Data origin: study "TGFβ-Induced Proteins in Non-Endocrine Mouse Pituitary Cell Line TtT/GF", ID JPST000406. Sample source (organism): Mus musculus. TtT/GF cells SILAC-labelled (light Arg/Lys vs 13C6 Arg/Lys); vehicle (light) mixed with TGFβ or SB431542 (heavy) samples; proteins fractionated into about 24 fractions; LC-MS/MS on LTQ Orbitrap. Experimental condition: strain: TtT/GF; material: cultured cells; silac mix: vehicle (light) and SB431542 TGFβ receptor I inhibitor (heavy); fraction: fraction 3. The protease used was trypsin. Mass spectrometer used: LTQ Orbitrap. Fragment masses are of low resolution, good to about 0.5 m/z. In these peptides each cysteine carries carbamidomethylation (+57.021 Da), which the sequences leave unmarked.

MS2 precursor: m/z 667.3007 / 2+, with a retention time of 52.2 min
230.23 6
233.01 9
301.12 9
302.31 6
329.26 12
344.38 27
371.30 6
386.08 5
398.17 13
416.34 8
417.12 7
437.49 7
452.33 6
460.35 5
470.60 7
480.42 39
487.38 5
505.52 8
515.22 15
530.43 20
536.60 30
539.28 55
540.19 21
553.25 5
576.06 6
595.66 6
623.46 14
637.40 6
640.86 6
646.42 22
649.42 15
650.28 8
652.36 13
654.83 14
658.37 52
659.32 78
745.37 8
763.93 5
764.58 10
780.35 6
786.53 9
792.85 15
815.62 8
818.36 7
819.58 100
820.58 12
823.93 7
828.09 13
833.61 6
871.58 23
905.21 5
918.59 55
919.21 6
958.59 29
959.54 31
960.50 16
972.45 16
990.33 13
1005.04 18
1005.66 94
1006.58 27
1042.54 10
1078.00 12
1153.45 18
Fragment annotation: y2 +YR[Label:13C(6)] (344.38) | y3 +W (530.43) | y4 +E (659.32) | y5 +C (819.58) | y6 +V (918.59) | y7 +S (1005.66) | b3 +GGD (230.23) | b4 +V (329.26) | b5 +S (416.34) | b6 +V (515.22) | b9 +CEW (990.33) | b10 +Y (1153.45) | b5-H2O (398.17) | b8-H2O (786.53) | b9-H2O (972.45) | a6 (487.38) | prec-H2O(2+) (658.37) | y5 iso1 (820.58) | y7 iso1 (1006.58)
Sequence: GGDVSVCEWYR[Label:13C(6)], high
Modified residues: a heavy SILAC label on R11; Chemical formula: C51[13C]6H82N16O19S; Cleavages seen: 8 of 10; Organism: Mus musculus; Precursor neutral mass: 1332.587 Da